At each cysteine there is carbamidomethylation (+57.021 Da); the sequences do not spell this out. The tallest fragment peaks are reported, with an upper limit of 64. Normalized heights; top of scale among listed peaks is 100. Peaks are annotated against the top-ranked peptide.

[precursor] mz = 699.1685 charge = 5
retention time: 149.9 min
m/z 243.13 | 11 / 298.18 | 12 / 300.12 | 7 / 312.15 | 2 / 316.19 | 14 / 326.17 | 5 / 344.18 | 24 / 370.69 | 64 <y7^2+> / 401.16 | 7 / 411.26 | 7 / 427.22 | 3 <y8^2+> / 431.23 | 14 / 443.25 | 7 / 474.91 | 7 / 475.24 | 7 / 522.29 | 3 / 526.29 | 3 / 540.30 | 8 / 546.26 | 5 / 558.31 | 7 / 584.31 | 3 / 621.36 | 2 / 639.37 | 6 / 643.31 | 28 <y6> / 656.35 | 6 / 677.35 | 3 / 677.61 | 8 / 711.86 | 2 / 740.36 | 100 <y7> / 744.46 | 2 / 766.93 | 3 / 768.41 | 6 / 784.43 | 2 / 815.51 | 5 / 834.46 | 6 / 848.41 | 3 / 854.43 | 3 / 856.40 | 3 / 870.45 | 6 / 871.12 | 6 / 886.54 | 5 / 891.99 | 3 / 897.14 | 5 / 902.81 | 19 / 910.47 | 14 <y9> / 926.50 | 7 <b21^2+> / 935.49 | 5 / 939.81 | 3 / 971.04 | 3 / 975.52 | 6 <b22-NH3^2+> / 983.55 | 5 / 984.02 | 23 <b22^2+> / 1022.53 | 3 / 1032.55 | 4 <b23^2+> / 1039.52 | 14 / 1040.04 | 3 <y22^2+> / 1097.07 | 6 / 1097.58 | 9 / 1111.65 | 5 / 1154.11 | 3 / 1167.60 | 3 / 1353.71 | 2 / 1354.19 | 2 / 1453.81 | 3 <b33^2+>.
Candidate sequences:
1. VISLPGSPGPPGAPGQ[Deamidated]PGVKGDPGPLGPPGIPGPCGPR - about even
2. VISLPGSPGPPGAPGQPGVKGDPGPLGPPGIPGPCGPR picked at isotope +1 - less likely
A deamidated peptide is hard to tell from a heavier isotope of the unmodified one.
Neutral mass: 3490.806 Da

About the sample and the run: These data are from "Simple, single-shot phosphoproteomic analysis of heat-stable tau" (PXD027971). The study covers Macaca mulatta and Rattus norvegicus. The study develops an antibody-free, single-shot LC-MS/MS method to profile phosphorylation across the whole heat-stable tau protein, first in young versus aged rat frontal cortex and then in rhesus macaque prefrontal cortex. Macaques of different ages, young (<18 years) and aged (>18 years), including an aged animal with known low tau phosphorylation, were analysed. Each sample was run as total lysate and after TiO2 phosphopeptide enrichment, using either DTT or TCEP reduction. The sample: material: dorsolateral prefrontal cortex; time: 25.3 years of age; age group: aged; extract: heat-stable fraction, TiO2 phosphopeptide enrichment. Cleaved with trypsin. The peptides were measured on Q Exactive.